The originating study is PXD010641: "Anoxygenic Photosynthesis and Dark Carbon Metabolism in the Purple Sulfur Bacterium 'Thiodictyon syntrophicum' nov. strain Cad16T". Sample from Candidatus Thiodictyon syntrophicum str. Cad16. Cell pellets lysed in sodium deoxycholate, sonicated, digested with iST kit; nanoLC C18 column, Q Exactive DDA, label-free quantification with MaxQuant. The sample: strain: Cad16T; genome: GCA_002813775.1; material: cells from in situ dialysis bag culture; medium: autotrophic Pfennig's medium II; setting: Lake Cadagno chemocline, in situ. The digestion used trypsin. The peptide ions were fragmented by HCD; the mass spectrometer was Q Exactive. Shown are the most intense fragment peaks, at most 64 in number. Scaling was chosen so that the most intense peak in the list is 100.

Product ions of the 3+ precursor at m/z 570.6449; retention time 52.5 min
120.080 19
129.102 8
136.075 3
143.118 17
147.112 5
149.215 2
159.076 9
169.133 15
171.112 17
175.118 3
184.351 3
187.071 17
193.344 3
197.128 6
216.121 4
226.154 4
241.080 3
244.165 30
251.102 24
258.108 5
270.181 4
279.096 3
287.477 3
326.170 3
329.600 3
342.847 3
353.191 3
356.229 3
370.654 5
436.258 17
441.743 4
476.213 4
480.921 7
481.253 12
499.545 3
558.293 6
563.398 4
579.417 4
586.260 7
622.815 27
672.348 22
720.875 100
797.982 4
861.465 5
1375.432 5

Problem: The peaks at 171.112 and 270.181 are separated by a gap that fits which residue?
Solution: The separation is 99.069, consistent with valine (V) at residue mass 99.068.

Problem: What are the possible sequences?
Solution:
1. GIVPVEEDQVAELRR	very strong, 99%

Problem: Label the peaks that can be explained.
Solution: a2 (143.118), int(VP-CO) (169.133), b2 (171.112), y1 (175.118), int(VP) (197.128), b3 (270.181), int(PVE) (326.170), y7²⁺ (436.258), y12³⁺ (480.921), y12³⁺ iso1 (481.253), y9²⁺ (558.293), y10²⁺ (622.815), y11²⁺ (672.348), y12²⁺ (720.875)